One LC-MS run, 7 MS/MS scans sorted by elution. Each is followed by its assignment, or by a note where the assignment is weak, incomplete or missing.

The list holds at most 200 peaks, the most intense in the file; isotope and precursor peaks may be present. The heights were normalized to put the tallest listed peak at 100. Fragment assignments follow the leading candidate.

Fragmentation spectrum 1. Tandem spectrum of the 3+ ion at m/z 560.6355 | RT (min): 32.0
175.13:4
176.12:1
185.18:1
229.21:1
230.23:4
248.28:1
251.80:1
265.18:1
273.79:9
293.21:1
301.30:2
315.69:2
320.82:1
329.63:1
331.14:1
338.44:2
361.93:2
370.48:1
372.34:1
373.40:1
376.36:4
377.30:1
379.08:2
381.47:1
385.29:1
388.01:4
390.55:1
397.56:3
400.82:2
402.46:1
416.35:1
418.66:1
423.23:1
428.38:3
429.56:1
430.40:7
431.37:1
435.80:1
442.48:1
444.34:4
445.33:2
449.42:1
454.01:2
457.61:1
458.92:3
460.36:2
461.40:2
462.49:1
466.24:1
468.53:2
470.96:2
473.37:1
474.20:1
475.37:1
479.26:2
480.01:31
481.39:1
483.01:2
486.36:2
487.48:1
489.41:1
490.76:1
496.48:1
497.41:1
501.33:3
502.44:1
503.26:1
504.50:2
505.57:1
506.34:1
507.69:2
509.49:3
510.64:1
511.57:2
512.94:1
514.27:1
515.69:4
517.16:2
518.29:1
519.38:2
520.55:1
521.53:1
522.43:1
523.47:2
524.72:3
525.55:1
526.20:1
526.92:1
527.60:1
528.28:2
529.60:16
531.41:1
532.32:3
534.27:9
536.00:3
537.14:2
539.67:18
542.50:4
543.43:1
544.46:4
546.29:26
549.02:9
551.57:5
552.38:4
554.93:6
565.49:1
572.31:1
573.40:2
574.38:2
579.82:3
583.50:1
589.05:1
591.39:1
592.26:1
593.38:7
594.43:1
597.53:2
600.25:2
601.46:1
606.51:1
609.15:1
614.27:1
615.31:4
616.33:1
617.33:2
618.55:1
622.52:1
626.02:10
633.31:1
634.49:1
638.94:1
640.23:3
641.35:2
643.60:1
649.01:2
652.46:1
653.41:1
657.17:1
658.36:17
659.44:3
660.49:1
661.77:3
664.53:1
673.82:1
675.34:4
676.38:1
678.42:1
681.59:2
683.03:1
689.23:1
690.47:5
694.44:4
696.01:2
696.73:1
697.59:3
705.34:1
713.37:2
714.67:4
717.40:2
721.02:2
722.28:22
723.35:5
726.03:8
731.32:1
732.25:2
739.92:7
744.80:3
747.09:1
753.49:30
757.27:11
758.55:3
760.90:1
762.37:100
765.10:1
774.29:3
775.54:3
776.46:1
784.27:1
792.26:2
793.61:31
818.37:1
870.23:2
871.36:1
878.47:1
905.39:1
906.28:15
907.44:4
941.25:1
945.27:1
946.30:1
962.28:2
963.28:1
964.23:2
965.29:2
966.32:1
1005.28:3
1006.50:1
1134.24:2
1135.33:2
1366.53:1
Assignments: 175.13 -> y1; 546.29 -> y4; 273.79 -> y4^2+; 774.29 -> y6; 444.34 -> y7^2+; 480.01 -> y8^2+; 544.46 -> y9^2+; 626.02 -> y10^2+; 690.47 -> y11^2+; 430.40 -> b2; 593.38 -> b3; 722.28 -> b4; 793.61 -> b5; 906.28 -> b6; 753.49 -> b11^2+; 658.36 -> y5-17; 757.27 -> y6-17; 431.37 -> b2 13C; 594.43 -> b3 13C; 659.44 -> y5-17 13C; 723.35 -> b4 13C; 907.44 -> b6 13C
Possible peptides:
  [+229.1629]-AQ[+0.9840]YEALVETNRR: 99%

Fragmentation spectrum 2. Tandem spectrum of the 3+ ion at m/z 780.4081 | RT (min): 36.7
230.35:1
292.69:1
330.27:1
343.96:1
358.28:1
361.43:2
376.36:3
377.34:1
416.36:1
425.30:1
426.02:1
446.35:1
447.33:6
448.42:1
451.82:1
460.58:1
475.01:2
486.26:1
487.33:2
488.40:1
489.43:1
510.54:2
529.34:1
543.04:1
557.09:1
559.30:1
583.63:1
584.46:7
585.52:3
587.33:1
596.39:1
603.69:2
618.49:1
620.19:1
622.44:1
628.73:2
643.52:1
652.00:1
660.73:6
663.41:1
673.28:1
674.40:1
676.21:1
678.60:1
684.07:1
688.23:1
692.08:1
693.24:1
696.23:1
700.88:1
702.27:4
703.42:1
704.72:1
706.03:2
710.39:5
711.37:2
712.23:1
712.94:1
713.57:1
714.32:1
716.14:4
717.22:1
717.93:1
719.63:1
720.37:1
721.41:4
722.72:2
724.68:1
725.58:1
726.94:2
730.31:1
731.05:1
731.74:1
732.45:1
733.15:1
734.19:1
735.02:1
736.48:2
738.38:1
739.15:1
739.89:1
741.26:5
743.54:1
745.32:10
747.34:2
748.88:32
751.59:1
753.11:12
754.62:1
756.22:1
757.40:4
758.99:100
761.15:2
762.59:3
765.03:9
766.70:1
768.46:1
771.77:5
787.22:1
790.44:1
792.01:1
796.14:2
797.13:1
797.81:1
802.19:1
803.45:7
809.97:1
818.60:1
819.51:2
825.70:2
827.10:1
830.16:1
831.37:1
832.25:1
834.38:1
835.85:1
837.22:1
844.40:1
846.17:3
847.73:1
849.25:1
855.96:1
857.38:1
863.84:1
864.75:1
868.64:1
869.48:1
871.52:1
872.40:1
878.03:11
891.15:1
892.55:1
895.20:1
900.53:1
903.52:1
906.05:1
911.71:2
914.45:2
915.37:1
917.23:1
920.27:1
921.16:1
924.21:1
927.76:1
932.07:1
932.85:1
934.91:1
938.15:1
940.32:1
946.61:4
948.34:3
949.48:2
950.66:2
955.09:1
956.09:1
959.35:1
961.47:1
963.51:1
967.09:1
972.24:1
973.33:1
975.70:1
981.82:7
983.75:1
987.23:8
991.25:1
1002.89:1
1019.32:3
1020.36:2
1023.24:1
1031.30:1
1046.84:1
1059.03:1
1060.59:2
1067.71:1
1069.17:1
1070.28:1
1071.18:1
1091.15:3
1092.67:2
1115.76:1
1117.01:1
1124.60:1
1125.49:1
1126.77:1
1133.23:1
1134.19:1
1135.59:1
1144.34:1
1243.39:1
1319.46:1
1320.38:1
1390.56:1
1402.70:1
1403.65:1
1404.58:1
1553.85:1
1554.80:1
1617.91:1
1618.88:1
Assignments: 376.36 -> y1; 447.33 -> y2; 584.46 -> y3; 721.41 -> y4; 948.34 -> y7; 475.01 -> y7^2+; 710.39 -> y11^2+; 745.32 -> y12^2+; 702.27 -> b4; 753.11 -> b12^2+; 878.03 -> b14^2+; 946.61 -> b15^2+; 377.34 -> y1 13C; 448.42 -> y2 13C; 585.52 -> y3 13C; 703.42 -> b4 13C; 949.48 -> y7 13C
Possible peptides:
  [+229.1629]-QQTDM[+15.9949]AVNWAGGLHHAK[+229.1629] at M+1: 98%

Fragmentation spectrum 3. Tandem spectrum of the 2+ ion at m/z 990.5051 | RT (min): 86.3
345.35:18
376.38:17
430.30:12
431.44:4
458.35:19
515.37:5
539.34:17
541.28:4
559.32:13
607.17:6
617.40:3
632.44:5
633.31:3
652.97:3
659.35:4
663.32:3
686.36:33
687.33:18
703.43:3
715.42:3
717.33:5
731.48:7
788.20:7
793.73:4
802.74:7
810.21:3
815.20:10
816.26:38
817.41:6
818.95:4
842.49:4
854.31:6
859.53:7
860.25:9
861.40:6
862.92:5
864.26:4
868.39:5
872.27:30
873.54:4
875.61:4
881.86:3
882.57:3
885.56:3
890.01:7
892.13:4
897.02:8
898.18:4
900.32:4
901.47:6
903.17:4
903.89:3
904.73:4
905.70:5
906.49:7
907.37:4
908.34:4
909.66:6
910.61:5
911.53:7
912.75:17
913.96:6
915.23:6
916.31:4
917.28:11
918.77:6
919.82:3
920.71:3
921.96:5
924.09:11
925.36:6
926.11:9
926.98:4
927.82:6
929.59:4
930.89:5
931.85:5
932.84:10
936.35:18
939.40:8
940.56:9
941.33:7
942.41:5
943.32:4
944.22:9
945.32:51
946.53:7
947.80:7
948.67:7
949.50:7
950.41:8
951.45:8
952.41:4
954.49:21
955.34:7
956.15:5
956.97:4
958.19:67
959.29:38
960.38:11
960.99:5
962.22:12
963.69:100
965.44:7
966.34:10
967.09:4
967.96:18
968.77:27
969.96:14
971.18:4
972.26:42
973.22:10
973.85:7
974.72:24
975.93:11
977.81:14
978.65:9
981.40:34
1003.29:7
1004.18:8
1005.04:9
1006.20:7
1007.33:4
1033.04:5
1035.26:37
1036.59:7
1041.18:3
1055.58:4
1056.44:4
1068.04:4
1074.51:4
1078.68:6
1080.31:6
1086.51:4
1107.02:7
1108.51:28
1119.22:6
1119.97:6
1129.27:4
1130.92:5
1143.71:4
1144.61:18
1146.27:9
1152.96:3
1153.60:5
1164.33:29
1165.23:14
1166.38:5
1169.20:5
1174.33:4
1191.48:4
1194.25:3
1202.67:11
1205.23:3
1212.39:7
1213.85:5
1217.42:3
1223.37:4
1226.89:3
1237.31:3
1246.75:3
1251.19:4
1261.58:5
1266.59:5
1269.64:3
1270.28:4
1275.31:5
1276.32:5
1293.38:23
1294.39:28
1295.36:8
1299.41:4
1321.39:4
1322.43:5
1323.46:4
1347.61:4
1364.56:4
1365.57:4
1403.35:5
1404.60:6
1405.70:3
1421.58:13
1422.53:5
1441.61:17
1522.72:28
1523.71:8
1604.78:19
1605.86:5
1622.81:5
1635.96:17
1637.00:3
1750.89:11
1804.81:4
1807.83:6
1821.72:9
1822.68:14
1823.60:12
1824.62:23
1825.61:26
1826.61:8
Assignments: 539.34 -> y2; 686.36 -> y3; 815.20 -> y4; 872.27 -> y5; 1035.26 -> y6; 1164.33 -> y7; 1293.38 -> y8; 1421.58 -> y9; 1522.72 -> y10; 458.35 -> b2; 559.32 -> b3; 816.26 -> b5; 945.32 -> b6; 1108.51 -> b7; 1294.39 -> b9; 1441.61 -> b10; 1604.78 -> b11; 430.30 -> a2; 659.35 -> a4; 981.40 -> precursor-18^2+; 817.41 -> b5 13C; 1165.23 -> y7 13C; 1295.36 -> b9 13C; 1422.53 -> y9 13C; 1523.71 -> y10 13C; 1605.86 -> b11 13C
Possible peptides:
  [+229.1629]-DITQEEYGEFYK[+229.1629]: 99%

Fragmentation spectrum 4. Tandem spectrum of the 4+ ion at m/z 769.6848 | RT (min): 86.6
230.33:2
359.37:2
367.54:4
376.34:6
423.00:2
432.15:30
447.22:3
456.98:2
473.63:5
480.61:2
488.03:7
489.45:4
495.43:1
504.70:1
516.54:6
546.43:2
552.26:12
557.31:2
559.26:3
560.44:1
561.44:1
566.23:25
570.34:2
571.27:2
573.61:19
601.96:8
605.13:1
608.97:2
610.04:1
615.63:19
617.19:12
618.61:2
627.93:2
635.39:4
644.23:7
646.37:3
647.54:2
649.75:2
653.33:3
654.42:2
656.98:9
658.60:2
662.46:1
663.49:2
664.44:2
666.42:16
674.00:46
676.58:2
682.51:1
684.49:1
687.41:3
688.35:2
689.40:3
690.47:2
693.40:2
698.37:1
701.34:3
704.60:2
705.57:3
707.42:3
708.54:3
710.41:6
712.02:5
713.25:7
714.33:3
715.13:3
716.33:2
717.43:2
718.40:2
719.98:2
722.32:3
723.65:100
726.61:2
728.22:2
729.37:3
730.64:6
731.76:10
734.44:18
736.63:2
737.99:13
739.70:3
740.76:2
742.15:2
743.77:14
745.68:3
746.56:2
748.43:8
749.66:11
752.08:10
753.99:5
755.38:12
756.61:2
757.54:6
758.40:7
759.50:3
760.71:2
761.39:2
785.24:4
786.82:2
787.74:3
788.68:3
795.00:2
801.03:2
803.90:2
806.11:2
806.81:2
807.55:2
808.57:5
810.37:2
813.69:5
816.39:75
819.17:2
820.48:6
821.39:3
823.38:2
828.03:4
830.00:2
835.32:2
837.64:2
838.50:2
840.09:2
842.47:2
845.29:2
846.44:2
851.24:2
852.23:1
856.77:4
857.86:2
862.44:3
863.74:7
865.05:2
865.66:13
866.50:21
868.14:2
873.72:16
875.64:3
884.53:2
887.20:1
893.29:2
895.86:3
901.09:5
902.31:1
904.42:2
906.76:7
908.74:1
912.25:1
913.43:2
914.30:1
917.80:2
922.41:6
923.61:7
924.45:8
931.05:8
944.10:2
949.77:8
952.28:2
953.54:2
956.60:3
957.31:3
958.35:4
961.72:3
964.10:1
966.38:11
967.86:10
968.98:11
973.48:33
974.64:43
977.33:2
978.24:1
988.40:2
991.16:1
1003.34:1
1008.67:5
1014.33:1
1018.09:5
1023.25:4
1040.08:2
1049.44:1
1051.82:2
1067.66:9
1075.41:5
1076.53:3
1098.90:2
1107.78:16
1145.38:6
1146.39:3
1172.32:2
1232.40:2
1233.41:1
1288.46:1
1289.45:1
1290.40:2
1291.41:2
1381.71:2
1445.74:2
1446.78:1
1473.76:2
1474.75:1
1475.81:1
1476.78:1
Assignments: 376.34 -> y1; 862.44 -> y3; 432.15 -> y3^2+; 573.61 -> y6^2+; 816.39 -> y11^2+; 873.72 -> y12^2+; 924.45 -> y13^2+; 973.48 -> y14^2+; 1023.25 -> y15^2+; 974.64 -> b4; 566.23 -> b6^2+; 615.63 -> b7^2+; 723.65 -> b9^2+; 752.08 -> b10^2+; 966.38 -> b14^2+; 1107.78 -> b17^2+; 617.19 -> b3 or y7^2+
Possible peptides:
  [+229.1629]-EEEK[+229.1629]GVVTN[+0.9840]GLDLSPADEK[+229.1629]K[+229.1629]: 65%
  another sequence or form: 35%

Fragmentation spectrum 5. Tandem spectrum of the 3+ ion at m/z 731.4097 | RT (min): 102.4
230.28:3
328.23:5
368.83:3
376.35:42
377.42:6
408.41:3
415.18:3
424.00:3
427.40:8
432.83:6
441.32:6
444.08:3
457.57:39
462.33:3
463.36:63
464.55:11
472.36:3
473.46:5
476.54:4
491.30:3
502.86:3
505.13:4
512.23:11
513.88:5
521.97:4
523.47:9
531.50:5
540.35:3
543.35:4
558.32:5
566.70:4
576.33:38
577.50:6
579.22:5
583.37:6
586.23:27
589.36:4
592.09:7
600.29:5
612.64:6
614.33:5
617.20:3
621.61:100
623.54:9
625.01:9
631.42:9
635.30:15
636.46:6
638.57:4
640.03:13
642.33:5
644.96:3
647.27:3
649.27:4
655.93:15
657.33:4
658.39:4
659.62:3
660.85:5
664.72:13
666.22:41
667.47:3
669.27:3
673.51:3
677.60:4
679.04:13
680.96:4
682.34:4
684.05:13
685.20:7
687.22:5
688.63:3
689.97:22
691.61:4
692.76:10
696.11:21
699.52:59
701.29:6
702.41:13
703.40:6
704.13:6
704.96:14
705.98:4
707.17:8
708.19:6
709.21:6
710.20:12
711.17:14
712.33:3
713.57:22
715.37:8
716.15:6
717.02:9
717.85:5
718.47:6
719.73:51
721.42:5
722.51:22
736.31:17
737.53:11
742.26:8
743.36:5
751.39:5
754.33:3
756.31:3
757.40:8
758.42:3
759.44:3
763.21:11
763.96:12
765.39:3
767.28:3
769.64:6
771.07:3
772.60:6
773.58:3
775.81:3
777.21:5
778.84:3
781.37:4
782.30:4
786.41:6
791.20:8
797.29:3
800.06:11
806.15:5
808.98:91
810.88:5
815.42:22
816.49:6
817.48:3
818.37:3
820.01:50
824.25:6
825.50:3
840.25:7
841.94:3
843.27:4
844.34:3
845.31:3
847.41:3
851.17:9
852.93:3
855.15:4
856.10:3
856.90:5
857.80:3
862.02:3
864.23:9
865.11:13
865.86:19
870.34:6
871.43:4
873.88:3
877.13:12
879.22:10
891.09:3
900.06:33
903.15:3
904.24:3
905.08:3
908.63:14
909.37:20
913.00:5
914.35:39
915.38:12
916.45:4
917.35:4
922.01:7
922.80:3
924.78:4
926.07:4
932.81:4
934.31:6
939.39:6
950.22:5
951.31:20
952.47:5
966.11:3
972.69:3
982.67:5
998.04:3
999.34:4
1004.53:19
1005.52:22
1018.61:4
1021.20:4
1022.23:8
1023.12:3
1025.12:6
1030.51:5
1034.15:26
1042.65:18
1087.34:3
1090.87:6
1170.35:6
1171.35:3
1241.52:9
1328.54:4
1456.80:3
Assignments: 376.35 -> y1; 463.36 -> y2; 576.33 -> y3; 736.31 -> y4; 864.23 -> y5; 951.31 -> y6; 512.23 -> y7^2+; 640.03 -> y9^2+; 702.41 -> b4; 815.42 -> b5; 914.35 -> b6; 457.57 -> b6^2+; 1042.65 -> b7; 586.23 -> b8^2+; 1241.52 -> b9; 621.61 -> b9^2+; 664.72 -> b10^2+; 1456.80 -> b11; 808.98 -> b12^2+; 865.86 -> b13^2+; 909.37 -> b14^2+; 655.93 -> b10-18^2+; 800.06 -> b12-18^2+; 900.06 -> b14-18^2+; 377.42 -> y1 13C; 464.55 -> y2 13C; 577.50 -> y3 13C; 703.40 -> b4 13C; 816.49 -> b5 13C; 915.38 -> b6 13C; 952.47 -> y6 13C
Possible peptides:
  [+229.1629]-SR[+0.9840]DLLVQQASQC[+57.0215]LSK[+229.1629]: 90%

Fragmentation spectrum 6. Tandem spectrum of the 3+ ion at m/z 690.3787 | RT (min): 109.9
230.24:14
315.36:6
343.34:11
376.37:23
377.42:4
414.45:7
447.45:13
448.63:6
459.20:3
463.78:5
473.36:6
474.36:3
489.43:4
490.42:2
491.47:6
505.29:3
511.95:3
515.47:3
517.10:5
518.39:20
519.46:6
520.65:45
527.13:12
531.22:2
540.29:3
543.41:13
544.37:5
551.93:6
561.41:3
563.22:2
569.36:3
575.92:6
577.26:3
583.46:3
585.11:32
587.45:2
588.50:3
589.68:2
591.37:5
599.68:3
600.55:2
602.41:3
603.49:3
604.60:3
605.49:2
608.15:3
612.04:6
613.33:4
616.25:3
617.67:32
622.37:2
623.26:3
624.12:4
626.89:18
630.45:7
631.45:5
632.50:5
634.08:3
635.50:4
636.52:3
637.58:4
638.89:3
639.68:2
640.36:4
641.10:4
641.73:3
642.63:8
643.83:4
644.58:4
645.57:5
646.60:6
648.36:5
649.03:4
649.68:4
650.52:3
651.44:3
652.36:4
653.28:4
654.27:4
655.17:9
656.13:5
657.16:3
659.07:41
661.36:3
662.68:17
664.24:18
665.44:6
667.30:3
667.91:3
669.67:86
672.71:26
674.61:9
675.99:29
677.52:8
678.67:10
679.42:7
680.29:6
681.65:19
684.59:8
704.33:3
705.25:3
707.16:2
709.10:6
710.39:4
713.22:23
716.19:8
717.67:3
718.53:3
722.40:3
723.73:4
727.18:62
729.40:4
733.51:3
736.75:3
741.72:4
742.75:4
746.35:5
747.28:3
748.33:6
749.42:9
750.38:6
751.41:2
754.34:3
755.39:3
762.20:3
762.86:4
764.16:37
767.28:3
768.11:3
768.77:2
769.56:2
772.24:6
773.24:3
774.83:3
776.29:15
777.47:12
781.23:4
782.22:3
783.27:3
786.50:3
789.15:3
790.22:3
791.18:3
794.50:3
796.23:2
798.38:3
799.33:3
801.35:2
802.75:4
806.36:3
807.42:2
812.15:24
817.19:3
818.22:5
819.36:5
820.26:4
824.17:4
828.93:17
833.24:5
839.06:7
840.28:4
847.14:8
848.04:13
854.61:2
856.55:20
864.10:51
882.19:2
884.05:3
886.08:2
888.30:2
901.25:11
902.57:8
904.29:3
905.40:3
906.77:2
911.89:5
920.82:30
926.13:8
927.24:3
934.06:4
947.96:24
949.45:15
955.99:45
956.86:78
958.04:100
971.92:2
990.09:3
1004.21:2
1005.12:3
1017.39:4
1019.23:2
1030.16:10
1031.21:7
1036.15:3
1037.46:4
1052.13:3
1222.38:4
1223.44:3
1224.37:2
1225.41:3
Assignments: no ion series assigned
Possible peptides: unidentified

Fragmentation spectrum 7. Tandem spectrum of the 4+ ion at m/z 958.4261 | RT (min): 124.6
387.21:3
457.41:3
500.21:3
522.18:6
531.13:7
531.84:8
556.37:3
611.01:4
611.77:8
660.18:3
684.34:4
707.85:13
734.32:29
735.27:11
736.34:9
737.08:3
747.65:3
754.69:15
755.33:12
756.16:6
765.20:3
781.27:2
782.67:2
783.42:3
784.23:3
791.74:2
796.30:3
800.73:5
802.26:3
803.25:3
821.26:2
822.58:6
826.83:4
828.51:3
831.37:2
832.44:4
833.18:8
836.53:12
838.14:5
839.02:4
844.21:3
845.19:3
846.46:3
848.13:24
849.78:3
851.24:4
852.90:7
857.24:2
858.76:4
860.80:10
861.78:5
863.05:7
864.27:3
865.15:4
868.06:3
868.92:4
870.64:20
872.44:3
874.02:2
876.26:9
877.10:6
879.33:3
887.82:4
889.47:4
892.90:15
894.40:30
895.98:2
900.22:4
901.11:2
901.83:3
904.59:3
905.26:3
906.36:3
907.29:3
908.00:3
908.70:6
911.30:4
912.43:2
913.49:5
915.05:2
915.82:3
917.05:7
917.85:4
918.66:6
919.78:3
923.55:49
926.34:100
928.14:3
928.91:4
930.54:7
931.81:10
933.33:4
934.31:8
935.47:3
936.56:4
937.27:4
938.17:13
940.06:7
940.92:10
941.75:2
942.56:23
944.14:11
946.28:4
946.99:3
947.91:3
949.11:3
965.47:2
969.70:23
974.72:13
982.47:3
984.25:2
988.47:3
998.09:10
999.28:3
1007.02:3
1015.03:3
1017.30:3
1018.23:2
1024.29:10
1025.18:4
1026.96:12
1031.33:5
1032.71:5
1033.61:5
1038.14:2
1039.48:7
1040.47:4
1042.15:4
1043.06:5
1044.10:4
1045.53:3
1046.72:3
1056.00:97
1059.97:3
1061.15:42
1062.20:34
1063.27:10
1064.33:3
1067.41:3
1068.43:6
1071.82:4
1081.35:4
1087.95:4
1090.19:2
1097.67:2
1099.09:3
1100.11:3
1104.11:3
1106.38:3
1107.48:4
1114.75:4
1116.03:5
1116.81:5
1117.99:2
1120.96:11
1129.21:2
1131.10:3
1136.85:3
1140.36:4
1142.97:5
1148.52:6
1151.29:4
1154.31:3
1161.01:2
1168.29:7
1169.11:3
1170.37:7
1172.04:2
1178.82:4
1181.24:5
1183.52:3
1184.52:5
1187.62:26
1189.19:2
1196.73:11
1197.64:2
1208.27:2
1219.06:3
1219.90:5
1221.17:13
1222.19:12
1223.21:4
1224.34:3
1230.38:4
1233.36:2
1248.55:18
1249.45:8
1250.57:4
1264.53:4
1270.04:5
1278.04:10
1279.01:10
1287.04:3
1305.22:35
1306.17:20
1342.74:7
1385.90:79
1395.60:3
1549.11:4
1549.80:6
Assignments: 734.32 -> y6; 863.05 -> y7; 1061.15 -> y9; 1221.17 -> y10; 860.80 -> y14^2+; 1038.14 -> b6; 1151.29 -> b7; 754.69 -> b8^2+; 848.13 -> b10^2+; 876.26 -> b11^2+; 969.70 -> b12^2+; 998.09 -> b13^2+; 1248.55 -> b17^2+; 1305.22 -> b18^2+; 735.27 -> y6 13C; 1062.20 -> y9 13C; 1222.19 -> y10 13C
Possible peptides:
  [+229.1629]-QEC[+57.0215]C[+57.0215]C[+57.0215]ALK[+229.1629]GEGWGDPC[+57.0215]ELC[+57.0215]PTEPDEAFR at M+1: 85%
  [+229.1629]-Q[+0.9840]EC[+57.0215]C[+57.0215]C[+57.0215]ALK[+229.1629]GEGWGDPC[+57.0215]ELC[+57.0215]PTEPDEAFR: 5%

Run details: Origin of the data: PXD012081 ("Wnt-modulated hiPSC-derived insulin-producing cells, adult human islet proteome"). Organism of origin: Homo sapiens. Experimental condition: run type: fraction series; material: hiPSC-derived pancreatic endocrine cells and adult pancreatic islets (mixed in TMT pool); extract: basic pH reversed-phase peptide fraction. Cleaved with trypsin. Mass spectrometer: Orbitrap Fusion. Fragmentation method: CID. Expect fragment mass errors of up to 0.5 m/z.